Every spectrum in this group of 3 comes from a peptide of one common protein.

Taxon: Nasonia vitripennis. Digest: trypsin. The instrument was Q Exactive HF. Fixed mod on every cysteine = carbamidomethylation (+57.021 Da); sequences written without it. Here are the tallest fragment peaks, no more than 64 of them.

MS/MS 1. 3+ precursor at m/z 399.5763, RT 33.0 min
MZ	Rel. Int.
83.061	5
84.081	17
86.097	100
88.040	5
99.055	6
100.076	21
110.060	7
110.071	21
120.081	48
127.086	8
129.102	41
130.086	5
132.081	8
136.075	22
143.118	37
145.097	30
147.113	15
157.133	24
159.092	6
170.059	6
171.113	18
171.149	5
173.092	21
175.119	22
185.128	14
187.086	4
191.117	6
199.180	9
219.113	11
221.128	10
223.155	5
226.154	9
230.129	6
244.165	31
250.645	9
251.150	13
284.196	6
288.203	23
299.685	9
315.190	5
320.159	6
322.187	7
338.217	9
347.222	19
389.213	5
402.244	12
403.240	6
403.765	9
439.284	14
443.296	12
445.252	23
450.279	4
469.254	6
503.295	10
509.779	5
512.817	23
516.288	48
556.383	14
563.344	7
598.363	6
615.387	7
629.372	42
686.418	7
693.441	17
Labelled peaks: 147.113 = y1 +K, 244.165 = y2 +P, 443.296 = y4 +AK, 556.383 = y5 +I, 693.441 = y6 +H, 347.222 = y6^2, 403.765 = y7^2 +I, 439.284 = y8^2 +A, 512.817 = y9^2 +F, 563.344 = y10^2 +T, 173.092 = b2 +AT, 320.159 = b3 +F, 129.102 = y1-H2O, 130.086 = y1-NH3, 226.154 = y2-H2O, 145.097 = a2, 322.187 = internal-AIH, 450.279 = internal-HIAK, 469.254 = internal-FAIH, 84.081 = imm(K-NH3), 86.097 = imm(L/I), 110.071 = imm(H), 120.081 = imm(F)
Rank 1: ATFAIHIAKPK, 0.99

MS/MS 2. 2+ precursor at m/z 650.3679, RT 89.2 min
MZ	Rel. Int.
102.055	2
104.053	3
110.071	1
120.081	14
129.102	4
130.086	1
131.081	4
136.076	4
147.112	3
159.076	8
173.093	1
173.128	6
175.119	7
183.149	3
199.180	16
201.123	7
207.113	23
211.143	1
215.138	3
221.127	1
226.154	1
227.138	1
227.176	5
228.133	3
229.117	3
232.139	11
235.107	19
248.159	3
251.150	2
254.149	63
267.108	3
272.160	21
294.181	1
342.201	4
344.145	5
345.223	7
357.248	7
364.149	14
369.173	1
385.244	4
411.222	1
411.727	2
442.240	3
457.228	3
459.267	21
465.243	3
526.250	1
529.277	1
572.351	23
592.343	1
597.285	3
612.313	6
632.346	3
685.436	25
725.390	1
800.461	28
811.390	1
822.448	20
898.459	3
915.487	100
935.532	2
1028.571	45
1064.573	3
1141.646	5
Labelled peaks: 175.119 = y1 +R, 232.139 = y2 +G, 345.223 = y3 +L, 459.267 = y4 +N, 572.351 = y5 +L, 685.436 = y6 +L, 800.461 = y7 +D, 915.487 = y8 +D, 1028.571 = y9 +I, 1141.646 = y10 +L, 159.076 = b2 +AS, 272.160 = b3 +L, 385.244 = b4 +I, 442.240 = y4-NH3, 898.459 = y8-NH3, 254.149 = b3-H2O, 597.285 = b6-H2O, 131.081 = a2, 357.248 = a4, 173.128 = internal-SL-CO, 199.180 = internal-LI-CO, 201.123 = internal-SL, 227.176 = internal-LI, 228.133 = internal-LN, 229.117 = internal-ID, 342.201 = internal-LID, 344.145 = internal-IDD, 457.228 = internal-LIDD
Rank 1: ASLIDDLLNLGR, 0.99
Likely co-fragmented peptide: SFELPIFGNFK (2+), giving 147.112 = y1, 235.107 = b2, 294.181 = y2, 364.149 = b3, 465.243 = y4, 612.313 = y5, 822.448 = y7, 935.532 = y8, 1064.573 = y9

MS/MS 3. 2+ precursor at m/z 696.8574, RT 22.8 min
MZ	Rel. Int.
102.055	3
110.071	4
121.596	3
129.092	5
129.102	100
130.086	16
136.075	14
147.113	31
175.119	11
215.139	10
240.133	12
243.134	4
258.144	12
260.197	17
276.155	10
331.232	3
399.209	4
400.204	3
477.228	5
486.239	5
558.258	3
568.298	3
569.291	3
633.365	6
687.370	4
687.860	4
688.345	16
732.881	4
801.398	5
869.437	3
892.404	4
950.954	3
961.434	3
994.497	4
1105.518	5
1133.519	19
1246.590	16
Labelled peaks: 147.113 = y1 +K, 260.197 = y2 +L, 331.232 = y3 +A, 994.497 = y9, 399.209 = b3 +NQR, 801.398 = b7, 961.434 = b8 +C, 1133.519 = b10 +TA, 1246.590 = b11 +L, 129.102 = y1-H2O, 130.086 = y1-NH3, 558.258 = b10-H2O^2, 1105.518 = a10, 687.860 = precursor-H2O^2, 688.345 = precursor-NH3^2, 240.133 = internal-PAA, 136.075 = imm(Y)
Rank 1: NQRPAAYCTALK, 0.99

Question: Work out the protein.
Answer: Aminopeptidase N (A0A7M7QIJ2).